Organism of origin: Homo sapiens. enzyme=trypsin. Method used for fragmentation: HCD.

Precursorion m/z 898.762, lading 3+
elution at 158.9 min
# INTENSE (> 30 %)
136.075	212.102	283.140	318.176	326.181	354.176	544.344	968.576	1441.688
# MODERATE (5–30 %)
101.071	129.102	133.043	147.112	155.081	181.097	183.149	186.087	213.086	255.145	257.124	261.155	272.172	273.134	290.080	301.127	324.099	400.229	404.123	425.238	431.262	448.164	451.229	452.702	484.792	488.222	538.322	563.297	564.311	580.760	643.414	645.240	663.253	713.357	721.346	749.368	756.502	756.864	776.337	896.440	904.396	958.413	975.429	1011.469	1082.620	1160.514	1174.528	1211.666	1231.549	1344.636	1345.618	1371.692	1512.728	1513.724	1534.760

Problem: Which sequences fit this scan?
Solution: NWM(ox)SQLQANAYC(cam)ENPDIVLIGNK
How sure: high
Runners-up: none found

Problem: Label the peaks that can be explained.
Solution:
mz,ion
101.071,immonium Q
129.102,y1-H2O
133.043,immonium C(cam)
136.075,immonium Y
147.112,y1
257.124,internal-ANA
261.155,y2
273.134,a2
301.127,b2
318.176,y3
404.123,internal-C(cam)EN
425.238,internal-PDIV
431.262,y4
448.164,b3
484.792,y9²⁺
538.322,internal-PDIVL
544.344,y5
643.414,y6
645.240,b5-H2O
663.253,b5
756.502,y7
776.337,b6
904.396,b7
958.413,b8-NH3
968.576,y9
975.429,b8
1082.620,y10
1160.514,b10
1211.666,y11
1371.692,y12
1534.760,y13
Probably mixed in: PGGAAPLGYDFWYQPR, 2+, precursor 897.93. Ions: b2 155.081, b3 212.102, y2 272.172, b4 283.140, b5 354.176, y3 400.229, b6 451.229, y4 563.297, b7 564.311, y5 749.368, y6 896.440, y7 1011.469, y8 1174.528, y9 1231.549, y10 1344.636, y11 1441.688, y12 1512.728